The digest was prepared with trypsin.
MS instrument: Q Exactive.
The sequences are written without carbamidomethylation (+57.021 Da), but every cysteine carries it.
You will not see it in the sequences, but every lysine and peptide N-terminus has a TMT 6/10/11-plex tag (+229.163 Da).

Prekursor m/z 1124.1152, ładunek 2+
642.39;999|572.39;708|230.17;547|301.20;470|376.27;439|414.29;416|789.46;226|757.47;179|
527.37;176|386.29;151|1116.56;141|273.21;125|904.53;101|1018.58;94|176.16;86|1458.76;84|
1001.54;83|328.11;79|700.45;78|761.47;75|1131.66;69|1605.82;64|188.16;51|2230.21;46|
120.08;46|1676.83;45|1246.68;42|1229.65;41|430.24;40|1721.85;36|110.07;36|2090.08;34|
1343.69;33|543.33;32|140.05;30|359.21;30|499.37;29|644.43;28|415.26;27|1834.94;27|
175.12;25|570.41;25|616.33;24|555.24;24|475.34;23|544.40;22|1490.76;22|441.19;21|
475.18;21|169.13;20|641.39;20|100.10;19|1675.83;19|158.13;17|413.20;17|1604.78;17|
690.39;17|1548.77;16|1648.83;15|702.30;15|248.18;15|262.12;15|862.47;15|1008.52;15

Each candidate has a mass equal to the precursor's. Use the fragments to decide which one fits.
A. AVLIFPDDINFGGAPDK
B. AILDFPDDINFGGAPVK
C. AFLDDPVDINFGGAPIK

Final answer: B, AILDFPDDINFGGAPVK.

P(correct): 0.99
Fragment annotation: [(642.39, "b4"), (572.39, "y3"), (230.17, "tag ion"), (301.20, "b1"), (376.27, "y1"), (414.29, "b2"), (789.46, "b5"), (757.47, "y6"), (527.37, "b3"), (386.29, "a2"), (1116.56, "b8"), (273.21, "a1"), (904.53, "y7"), (1018.58, "y8"), (1458.76, "y12"), (1001.54, "b7"), (328.11, "PDD internal"), (700.45, "y5"), (761.47, "a5"), (1131.66, "y9"), (1605.82, "y13"), (120.08, "immonium F"), (1246.68, "y10"), (1229.65, "b9"), (1343.69, "b10"), (499.37, "a3"), (555.24, "PDDIN internal"), (475.34, "y2"), (1490.76, "b11"), (441.19, "PDDI internal"), (475.18, "DFPD internal"), (1675.83, "b14"), (1604.78, "b13"), (702.30, "PDDINF internal"), (262.12, "NF internal")]